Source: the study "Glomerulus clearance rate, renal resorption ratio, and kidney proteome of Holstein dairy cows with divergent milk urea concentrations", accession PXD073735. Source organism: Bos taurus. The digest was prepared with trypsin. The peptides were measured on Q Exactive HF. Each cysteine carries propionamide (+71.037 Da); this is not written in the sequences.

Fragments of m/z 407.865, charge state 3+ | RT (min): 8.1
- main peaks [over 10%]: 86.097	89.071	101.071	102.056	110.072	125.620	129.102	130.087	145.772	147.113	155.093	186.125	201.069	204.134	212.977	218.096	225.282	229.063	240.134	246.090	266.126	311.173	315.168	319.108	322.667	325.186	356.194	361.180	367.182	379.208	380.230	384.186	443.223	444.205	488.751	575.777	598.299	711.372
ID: ACHQLHQEGK
Confidence in the match: 99%
Also possible: none in contention
PTMs: only the fixed ones
Molecular formula: C50H80N18O16S
Bonds covered: 6 of 9
Measured neutral mass: 1220.573 Da
Explained peaks:
  147.113 y1
  204.134 y2
  598.299 y5
  711.372 y6
  356.194 y6++
  488.751 y8++
  575.777 y9++
  384.186 y9+++
  246.090 b2
  129.102 y1-H2O
  130.087 y1-NH3
  186.125 y2-H2O
  315.168 y3-H2O
  443.223 y4-H2O
  444.205 y4-NH3
  218.096 a2
  266.126 int HQ
  379.208 int HQL
  86.097 imm(L/I)
  101.071 imm(Q)
  102.056 imm(E)
  110.072 imm(H)